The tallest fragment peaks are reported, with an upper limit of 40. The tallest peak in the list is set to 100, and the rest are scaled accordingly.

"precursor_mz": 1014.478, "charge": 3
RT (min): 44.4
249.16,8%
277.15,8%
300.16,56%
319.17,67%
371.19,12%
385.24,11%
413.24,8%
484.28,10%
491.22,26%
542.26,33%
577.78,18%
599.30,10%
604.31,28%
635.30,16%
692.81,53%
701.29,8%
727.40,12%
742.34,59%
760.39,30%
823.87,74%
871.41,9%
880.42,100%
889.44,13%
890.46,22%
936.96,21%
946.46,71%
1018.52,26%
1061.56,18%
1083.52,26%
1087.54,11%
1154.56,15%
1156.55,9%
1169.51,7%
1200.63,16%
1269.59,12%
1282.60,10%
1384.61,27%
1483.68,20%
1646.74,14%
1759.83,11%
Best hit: LADLADKYQC(+47.98)ILYVDDAHGEGVLGDSGR (90%)
PTMs: trioxidation on C10 | Molecular formula: C129H201N35O48S | Monoisotopic mass: 3040.4084 Da | Cleavages seen: 21 of 27 | Source protein: 8-amino-7-oxononanoate synthase (COPRO5265_1289, B5Y9Z4) | Protein positions: 191-218 | Protein's organism: Coprothermobacter proteolyticus | Neutral mass: 3040.412 Da
Peak assignments:
- 249.16: internal LY-CO
- 277.15: internal LY
- 300.16: b3+
- 319.17: y3+
- 371.19: internal ADLA
- 385.24: a4+
- 413.24: b4+
- 484.28: b5+
- 491.22: y5+
- 542.26: y11++
- 577.78: y12++
- 599.30: b6+
- 604.31: y6+
- 635.30: y13++
- 692.81: y14++
- 727.40: b7+
- 742.34: y15++
- 760.39: y8+
- 823.87: y16++
- 871.41: y17-H2O++
- 880.42: y17++
- 889.44: y9+
- 890.46: b8+
- 936.96: y18++
- 946.46: y10+
- 1018.52: b9+
- 1083.52: y11+
- 1154.56: y12+
- 1169.51: b10+
- 1269.59: y13+
- 1282.60: b11+
- 1384.61: y14+
- 1483.68: y15+
- 1646.74: y16+
- 1759.83: y17+

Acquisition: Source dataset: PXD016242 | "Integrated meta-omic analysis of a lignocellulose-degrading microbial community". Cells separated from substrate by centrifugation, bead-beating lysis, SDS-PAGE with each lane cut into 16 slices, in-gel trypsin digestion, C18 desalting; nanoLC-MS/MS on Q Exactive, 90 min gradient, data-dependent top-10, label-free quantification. Sample conditions: organism: SEM1b microbial consortium (Ruminiclostridium thermocellum, Coprothermobacter proteolyticus, Methanothermobacter thermautotrophicus and others); material: cells from culture; medium: spruce cellulose medium; time: 38 h. Digestion enzyme: trypsin. The measurements used Q Exactive as the mass spectrometer and HCD for fragmentation.